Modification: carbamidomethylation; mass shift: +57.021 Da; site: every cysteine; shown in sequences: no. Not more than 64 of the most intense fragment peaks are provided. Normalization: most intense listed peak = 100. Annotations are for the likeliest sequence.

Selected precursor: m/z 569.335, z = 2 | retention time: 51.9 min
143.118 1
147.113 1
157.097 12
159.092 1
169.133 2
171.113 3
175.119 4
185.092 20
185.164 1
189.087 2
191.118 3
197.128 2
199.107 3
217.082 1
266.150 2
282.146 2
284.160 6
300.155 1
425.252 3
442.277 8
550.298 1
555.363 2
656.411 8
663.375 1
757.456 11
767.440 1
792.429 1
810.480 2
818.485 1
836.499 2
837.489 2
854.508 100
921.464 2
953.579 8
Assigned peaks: 143.12: int. GL-CO; 157.10: a2; 169.13: int. PV-CO; 171.11: int. GL; 175.12: y1; 185.09: b2; 197.13: int. PV; 199.11: int. PT; 266.15: b3-H2O; 282.15: int. PTT-H2O; 284.16: b3; 300.16: int. PTT; 425.25: y4-NH3; 442.28: y4; 555.36: y5; 656.41: y6; 757.46: y7; 836.50: y8-H2O; 837.49: y8-NH3; 854.51: y8; 953.58: y9
Rank 1: SPVPTTLPGLR (confidence 99%)
Mods: none
Molecular formula: C51H88N14O15
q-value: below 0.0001
Measured neutral mass: 1136.655 Da

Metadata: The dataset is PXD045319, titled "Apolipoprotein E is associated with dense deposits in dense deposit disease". The biological material was derived from Homo sapiens. The proteins underwent trypsin digestion.